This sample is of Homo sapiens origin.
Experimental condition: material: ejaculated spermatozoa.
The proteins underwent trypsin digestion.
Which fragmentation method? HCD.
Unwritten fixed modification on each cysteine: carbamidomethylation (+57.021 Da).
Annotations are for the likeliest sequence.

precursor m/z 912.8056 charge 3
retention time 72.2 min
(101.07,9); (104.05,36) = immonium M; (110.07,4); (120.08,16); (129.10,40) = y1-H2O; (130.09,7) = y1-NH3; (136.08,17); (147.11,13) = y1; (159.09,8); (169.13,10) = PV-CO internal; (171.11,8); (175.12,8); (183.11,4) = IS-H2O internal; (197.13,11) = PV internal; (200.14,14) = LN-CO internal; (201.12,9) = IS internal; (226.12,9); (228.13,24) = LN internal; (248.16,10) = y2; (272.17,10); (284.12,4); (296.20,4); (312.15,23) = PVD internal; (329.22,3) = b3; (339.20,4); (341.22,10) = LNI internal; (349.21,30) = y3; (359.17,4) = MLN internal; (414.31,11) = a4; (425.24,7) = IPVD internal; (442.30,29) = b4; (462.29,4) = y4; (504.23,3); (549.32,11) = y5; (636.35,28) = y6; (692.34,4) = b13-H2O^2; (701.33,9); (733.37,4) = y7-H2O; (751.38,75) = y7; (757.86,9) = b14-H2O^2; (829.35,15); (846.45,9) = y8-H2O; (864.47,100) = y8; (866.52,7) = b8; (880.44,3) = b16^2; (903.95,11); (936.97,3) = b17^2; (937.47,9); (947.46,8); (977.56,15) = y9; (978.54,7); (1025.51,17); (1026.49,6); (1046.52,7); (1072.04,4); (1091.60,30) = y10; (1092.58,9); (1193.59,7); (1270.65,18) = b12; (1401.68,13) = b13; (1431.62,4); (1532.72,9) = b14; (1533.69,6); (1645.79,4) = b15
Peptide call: KISIPVDISDSDMMLNIIN[+0.9840]SSITTK [99%]
Modifications: deamidation on N19; Formula: C117H202N28O42S2; Monoisotopic mass: 2735.3973 Da; Intensity explained: 74%; Taxon: Homo sapiens; Order taken from the database: K1-S3, P5-I8, S9-D12